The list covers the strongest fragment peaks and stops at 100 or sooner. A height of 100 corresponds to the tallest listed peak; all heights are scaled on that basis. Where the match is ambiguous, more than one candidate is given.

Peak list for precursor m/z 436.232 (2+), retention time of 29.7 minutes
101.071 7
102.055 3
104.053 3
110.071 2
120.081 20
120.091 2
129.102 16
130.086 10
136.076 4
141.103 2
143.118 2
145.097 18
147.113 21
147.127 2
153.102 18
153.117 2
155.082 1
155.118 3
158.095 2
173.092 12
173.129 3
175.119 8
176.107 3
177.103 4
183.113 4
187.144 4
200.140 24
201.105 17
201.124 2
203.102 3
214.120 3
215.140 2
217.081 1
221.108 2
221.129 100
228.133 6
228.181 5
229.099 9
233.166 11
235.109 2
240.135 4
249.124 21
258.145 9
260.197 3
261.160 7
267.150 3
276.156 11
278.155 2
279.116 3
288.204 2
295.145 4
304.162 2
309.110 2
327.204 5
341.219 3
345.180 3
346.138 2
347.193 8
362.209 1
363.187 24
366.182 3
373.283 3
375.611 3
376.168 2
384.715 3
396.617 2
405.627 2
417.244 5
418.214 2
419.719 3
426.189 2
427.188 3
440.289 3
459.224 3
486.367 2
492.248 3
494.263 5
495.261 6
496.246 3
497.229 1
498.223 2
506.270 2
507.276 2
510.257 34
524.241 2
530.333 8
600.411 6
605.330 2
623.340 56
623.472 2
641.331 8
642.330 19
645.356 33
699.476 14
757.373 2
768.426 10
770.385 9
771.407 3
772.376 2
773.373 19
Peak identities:
- y1, 147.113
- y2, 276.156
- y3, 363.187
- y4, 510.257
- y5, 623.340
- b2, 249.124
- b3, 362.209
- y1-18, 129.102
- y1-17, 130.086
- y2-18, 258.145
- y3-18, 345.180
- y4-18, 492.248
- y5-18, 605.330
- a2, 221.129
- internal-SE, 217.081
- internal-FI-28, 233.166
- internal-FS, 235.109
- internal-FI, 261.160
- internal-FIFS, 495.261
- imm. E, 102.055
- imm. F, 120.081
Sequence: TFIFSEK (prob. 0.98)
PTMs: none
Backbone bonds with an ion: 5 of 6
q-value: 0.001
Protein's organism: Equus caballus
Residues whose order the peaks leave open: T1-F2

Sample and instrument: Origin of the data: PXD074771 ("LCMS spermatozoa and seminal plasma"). Sampled organism(s): Equus caballus. Sample details: material: seminal plasma. Protease: trypsin. The instrument in this experiment was Q Exactive HF; ions were fragmented by HCD.